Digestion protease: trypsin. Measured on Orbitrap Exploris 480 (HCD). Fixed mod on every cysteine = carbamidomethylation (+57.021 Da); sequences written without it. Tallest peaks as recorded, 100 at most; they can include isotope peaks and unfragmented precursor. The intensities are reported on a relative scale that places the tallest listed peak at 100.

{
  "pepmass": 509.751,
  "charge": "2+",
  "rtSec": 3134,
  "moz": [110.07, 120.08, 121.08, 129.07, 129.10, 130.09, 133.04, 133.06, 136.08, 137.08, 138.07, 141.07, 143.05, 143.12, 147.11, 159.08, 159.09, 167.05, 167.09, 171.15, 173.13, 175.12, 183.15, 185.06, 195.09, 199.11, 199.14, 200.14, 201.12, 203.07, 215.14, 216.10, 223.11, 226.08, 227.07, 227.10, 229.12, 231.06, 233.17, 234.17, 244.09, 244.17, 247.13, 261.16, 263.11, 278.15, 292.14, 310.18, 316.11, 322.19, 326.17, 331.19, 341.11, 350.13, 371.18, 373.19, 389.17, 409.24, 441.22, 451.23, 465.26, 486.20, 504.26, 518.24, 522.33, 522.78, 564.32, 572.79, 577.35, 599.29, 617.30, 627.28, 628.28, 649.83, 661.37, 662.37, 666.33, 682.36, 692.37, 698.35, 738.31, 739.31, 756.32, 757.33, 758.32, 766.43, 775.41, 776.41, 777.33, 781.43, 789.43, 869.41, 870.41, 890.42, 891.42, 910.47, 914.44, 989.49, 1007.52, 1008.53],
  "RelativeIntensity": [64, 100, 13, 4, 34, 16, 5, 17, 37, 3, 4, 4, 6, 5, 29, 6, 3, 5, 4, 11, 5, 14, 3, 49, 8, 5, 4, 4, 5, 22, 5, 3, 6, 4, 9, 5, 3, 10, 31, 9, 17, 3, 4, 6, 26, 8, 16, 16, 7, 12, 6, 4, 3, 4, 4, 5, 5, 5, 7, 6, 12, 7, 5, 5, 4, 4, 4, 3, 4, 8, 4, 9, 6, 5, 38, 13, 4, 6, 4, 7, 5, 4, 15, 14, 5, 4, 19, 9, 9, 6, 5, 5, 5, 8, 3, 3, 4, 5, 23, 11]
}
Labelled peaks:
- 120.08: immonium F
- 661.37: y5
- 775.41: y6
- 244.09: b2
- 175.12: y1
- 662.37: y5 isotope
- 121.08: immonium F isotope
- 322.19: y2
- 227.07: b2-NH3
- 776.41: y6 isotope
- 451.23: y3
- 226.08: b2-H2O
- 331.19: y5^2+
- 564.32: y4
- 341.11: b3-NH3
- 216.10: a2
Proposed sequence: DQNPIEFR
Certainty: confident
Elemental formula: C44H67N13O15 | Intensity explained: 26% | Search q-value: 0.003 | Neutral mass: 1017.487 Da | Order taken from the database: D1-Q2
Looks chimeric with: DDPGHPEVCIVYK (3+, m/z 510.24): y1 147.11, b2 231.06, y2 310.18, y3 409.24, y4 522.33, y5 682.36, y6 781.43, y7 910.47, y8 1007.52